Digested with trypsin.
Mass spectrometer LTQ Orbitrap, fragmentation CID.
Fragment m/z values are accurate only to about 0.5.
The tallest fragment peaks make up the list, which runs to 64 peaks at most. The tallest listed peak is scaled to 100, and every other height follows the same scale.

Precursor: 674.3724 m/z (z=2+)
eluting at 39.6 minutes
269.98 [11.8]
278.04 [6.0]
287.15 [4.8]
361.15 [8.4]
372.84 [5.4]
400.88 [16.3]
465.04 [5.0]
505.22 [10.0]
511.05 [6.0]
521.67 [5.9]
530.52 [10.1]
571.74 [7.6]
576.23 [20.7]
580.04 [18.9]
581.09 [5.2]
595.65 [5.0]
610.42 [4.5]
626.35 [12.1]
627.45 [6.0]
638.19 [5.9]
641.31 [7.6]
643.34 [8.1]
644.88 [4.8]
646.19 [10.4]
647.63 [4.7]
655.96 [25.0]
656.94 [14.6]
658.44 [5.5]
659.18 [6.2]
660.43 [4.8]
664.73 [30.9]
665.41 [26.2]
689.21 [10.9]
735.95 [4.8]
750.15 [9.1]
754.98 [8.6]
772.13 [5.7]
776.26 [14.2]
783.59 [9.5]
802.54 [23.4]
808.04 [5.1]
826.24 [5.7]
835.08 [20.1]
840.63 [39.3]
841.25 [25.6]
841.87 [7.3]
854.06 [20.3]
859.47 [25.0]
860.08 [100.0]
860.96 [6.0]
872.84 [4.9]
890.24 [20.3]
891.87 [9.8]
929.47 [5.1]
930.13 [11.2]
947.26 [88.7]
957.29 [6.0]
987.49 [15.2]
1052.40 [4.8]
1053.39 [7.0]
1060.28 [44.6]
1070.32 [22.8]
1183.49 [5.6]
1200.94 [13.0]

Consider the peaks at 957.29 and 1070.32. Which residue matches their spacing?
The observed gap, 113.03, agrees with the residue mass of leucine or isoleucine (L/I), 113.08.

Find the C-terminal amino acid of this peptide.
Lysine, written K.

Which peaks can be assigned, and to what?
278.04 y2, 505.22 y4, 576.23 y5, 689.21 y6, 776.26 y7, 890.24 y8, 947.26 y9, 1060.28 y10, 530.52 y10(2+), 580.04 y11(2+), 659.18 b7, 772.13 b8, 957.29 b10, 1070.32 b11, 269.98 b3-H2O, 826.24 b9-NH3, 1052.40 b11-H2O, 1053.39 b11-NH3, 1183.49 b12-H2O, 665.41 p-H2O(2+)

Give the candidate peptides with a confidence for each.
STVIGNSLANIMK (0.99)

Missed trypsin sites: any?
No missed cleavages.

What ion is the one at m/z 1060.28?
m/z 1060.28 = y10; the last 10 residues (IGNSLANIMK), charge 1+.

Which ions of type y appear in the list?
y2, y4, y5, y6, y7, y8, y9, y10 and y11.

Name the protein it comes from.
Arginine--tRNA ligase (argS, A0A2T5IM40), residues 135 to 147.